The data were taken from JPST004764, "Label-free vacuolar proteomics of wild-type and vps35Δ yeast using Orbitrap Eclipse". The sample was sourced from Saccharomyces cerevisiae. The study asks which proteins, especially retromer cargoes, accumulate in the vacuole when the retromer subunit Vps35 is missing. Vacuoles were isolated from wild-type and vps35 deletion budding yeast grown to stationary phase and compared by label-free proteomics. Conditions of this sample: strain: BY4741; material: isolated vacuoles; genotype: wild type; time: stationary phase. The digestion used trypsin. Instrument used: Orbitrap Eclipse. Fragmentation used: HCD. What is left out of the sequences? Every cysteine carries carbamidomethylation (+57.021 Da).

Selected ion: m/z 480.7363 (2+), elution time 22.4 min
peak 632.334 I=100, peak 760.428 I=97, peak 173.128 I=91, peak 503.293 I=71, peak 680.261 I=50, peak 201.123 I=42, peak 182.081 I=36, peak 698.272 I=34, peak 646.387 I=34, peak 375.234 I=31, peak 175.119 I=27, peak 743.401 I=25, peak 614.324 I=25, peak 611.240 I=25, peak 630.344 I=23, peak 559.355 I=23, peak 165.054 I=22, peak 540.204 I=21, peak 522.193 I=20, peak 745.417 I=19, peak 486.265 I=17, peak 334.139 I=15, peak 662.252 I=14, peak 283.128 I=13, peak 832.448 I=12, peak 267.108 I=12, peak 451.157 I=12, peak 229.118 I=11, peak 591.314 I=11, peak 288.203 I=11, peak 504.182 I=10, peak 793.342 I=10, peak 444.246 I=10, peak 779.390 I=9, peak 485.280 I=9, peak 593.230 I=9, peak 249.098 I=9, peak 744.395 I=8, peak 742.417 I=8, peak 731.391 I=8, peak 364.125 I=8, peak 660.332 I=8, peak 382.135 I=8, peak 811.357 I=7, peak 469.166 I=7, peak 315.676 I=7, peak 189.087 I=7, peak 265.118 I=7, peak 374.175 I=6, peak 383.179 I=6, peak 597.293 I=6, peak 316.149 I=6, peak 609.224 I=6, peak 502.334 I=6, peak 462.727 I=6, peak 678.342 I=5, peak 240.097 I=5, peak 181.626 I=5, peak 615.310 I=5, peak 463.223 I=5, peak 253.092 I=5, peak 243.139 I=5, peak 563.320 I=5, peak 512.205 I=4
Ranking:
- KSEVFSTY - possible
Measured neutral mass: 959.458 Da
Explained peaks:
182.08 → y1+
265.12 → y2-H2O+
283.13 → y2+
444.25 → b4+
563.32 → a5+
591.31 → b5+
660.33 → b6-H2O+
678.34 → b6+
779.39 → b7+